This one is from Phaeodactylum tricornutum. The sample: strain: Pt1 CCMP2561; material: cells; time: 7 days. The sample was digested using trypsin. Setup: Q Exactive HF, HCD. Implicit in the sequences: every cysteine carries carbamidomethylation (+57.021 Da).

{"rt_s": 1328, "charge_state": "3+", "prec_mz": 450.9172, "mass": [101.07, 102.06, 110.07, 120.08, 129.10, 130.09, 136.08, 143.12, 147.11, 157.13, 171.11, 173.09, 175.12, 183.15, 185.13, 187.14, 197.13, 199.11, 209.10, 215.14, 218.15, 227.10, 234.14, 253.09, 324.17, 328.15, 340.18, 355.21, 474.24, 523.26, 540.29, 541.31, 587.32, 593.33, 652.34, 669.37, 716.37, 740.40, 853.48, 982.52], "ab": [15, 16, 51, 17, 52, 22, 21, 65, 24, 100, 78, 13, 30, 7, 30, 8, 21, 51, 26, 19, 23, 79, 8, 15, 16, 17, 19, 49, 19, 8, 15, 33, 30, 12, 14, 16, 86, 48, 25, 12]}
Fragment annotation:
y(1) +K: 147.11
y(2) +A: 218.15
y(3) +H: 355.21
y(5) +SV: 541.31
y(6) +Q: 669.37
y(7) +A: 740.40
y(8) +I: 853.48
y(9) +E: 982.52
y(10)++ +P: 540.29
b(2) +VA: 171.11
y(1)-H2O: 129.10
y(1)-NH3: 130.09
y(6)-NH3: 652.34
b(6)-H2O: 593.33
a(2): 143.12
int IA-CO: 157.13
int AT: 173.09
int IA: 185.13
int TP: 199.11
int PE: 227.10
int SVH: 324.17
int TPE: 328.15
int PEI: 340.18
immonium Q: 101.07
immonium E: 102.06
immonium H: 110.07
Proposed sequence: VATPEIAQSVHAK
Confidence: 99%
Not ruled out: none in contention
PTMs: none
Calculated monoisotopic mass: 1349.7303 Da
Precursor error: -0.4 ppm
Explained intensity: 74%
Organism: Phaeodactylum tricornutum